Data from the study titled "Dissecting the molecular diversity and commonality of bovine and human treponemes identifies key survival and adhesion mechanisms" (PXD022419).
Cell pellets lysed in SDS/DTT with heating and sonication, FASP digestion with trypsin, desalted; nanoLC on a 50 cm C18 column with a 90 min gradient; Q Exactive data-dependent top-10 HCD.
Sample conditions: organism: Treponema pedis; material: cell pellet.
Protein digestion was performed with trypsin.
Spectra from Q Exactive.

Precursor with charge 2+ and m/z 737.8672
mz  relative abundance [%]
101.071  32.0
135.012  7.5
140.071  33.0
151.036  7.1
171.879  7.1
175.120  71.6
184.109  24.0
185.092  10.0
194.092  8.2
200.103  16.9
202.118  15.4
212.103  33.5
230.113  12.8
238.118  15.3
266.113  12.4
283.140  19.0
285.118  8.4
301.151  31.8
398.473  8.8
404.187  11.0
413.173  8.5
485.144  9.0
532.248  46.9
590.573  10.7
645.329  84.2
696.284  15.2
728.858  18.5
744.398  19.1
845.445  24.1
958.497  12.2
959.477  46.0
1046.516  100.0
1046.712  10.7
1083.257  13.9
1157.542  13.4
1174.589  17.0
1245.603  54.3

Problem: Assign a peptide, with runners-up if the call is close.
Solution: QTAQSNTVLQNDR, probability 0.99

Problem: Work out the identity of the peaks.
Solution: 175.120 = y(1), 404.187 = y(3), 532.248 = y(4), 645.329 = y(5), 744.398 = y(6), 845.445 = y(7), 959.477 = y(8), 1046.516 = y(9), 1174.589 = y(10), 1245.603 = y(11), 230.113 = b(2), 301.151 = b(3), 1157.542 = y(10)-NH3, 212.103 = b(2)-H2O, 283.140 = b(3)-H2O, 101.071 = a(1), 202.118 = a(2), 728.858 = prec-H2O++, 200.103 = internal-AQ

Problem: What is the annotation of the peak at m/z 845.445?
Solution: The annotation at m/z 845.445 is y(7), which stands for the last 7 residues (TVLQNDR), charge 1+.